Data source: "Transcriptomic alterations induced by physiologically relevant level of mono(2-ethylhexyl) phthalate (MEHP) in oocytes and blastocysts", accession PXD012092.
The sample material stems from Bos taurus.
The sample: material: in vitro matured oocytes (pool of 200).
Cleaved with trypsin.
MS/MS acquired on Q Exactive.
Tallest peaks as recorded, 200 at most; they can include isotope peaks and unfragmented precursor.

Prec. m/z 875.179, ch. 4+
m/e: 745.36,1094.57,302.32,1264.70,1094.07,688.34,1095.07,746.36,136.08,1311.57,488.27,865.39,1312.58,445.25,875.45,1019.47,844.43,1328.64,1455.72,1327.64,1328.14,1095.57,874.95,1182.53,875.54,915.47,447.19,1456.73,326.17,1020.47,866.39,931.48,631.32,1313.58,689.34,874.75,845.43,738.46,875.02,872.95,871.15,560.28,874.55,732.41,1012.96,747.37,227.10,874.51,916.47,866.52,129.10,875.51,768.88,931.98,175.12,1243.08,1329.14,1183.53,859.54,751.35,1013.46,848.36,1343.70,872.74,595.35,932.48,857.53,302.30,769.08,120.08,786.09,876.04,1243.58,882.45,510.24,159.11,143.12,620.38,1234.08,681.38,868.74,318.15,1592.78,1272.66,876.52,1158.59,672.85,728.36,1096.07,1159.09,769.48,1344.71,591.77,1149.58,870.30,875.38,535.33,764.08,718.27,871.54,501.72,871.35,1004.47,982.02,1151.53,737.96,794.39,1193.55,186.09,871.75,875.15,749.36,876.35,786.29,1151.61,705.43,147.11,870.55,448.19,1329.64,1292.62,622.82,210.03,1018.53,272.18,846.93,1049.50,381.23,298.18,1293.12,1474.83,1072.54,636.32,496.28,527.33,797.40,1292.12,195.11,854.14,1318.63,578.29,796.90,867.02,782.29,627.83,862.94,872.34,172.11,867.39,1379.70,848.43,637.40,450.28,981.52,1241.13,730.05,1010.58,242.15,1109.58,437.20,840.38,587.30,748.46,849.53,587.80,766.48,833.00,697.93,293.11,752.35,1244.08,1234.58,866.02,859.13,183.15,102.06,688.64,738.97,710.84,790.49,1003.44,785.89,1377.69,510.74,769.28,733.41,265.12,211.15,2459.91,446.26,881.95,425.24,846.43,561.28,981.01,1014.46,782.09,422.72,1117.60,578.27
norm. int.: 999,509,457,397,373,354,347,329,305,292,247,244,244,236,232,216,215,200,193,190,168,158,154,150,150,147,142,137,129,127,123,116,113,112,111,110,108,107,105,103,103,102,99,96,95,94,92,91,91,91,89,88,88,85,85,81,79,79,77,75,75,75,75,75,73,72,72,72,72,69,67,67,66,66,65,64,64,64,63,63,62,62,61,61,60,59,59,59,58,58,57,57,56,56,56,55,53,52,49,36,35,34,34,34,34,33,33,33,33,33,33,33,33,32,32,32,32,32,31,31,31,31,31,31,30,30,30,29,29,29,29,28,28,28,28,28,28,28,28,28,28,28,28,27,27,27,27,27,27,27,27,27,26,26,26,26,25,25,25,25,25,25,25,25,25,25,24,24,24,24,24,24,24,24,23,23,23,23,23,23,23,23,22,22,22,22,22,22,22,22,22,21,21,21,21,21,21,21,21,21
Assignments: E immonium = 102.06, F immonium = 120.08, Y immonium = 136.08, y_1 = 175.12, int GGA = 186.09, int EP = 227.10, int YE-28 = 265.12, int YE = 293.11, int PGY = 318.15, int PEV = 326.17, y_9(2+) = 422.72, int PEVV = 425.24, y_4 = 445.25, y_4 isotope = 446.26, int PGYE = 447.19, int PGYE isotope = 448.19, int PEVVA = 496.28, b_9-17(2+) = 501.72, b_9(2+) = 510.24, b_9(2+) isotope = 510.74, y_5 = 560.28, y_5 isotope = 561.28, b_10(2+) = 591.77, int PEVVAV = 595.35, y_13(2+) = 622.82, y_6 = 631.32, b_5 = 636.32, y_7 = 688.34, y_7 isotope = 689.34, y_16(2+) = 728.36, y_8 = 745.36, y_8 isotope = 746.36, y_8 2nd isotope = 747.37, b_6 = 751.35, b_6 isotope = 752.35, y_17(2+) = 796.90, y_17(2+) isotope = 797.40, y_9 = 844.43, y_9 isotope = 845.43, b_7-17 = 848.36, b_7 = 865.39, b_7 isotope = 866.39, b_7 2nd isotope = 867.39, y_19-18(2+) = 872.95, y_19(2+) = 881.95, y_10 = 915.47, y_10 isotope = 916.47, y_20(2+) = 931.48, y_20(2+) isotope = 931.98, y_20(2+) 2nd isotope = 932.48, y_21(2+) = 981.01, y_21(2+) isotope = 981.52, y_21(2+) 2nd isotope = 982.02, b_9 = 1019.47, b_9 isotope = 1020.47, y_23(2+) = 1094.07, y_23(2+) isotope = 1094.57, y_23(2+) 2nd isotope = 1095.07, y_23(2+) 3rd isotope = 1095.57, y_24-18(2+) = 1149.58, y_24(2+) = 1158.59, y_24(2+) isotope = 1159.09, b_10 = 1182.53, b_10 isotope = 1183.53, b_23-17(2+) = 1234.08, b_23-17(2+) isotope = 1234.58, b_24(2+) = 1292.12, b_24(2+) isotope = 1292.62, b_24(2+) 2nd isotope = 1293.12, b_11 = 1311.57, b_11 isotope = 1312.58, b_11 2nd isotope = 1313.58, b_25-18(2+) = 1318.63, b_25(2+) = 1327.64, b_25(2+) isotope = 1328.14, b_25(2+) 2nd isotope = 1328.64, b_25(2+) 3rd isotope = 1329.14, y_16 = 1455.72, y_16 isotope = 1456.73, y_17 = 1592.78
Sequence: KC(cam)FSIDNPGYEPEVVAVHPGGETVAVGGADGNVR, 99%
Modifications: carbamidomethylation on C2; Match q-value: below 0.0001; Protein: WD repeat-containing protein 1 (WDR1, Q2KJH4); Location: 437-470; Taxon: Bos taurus; Precursor neutral mass: 3496.687 Da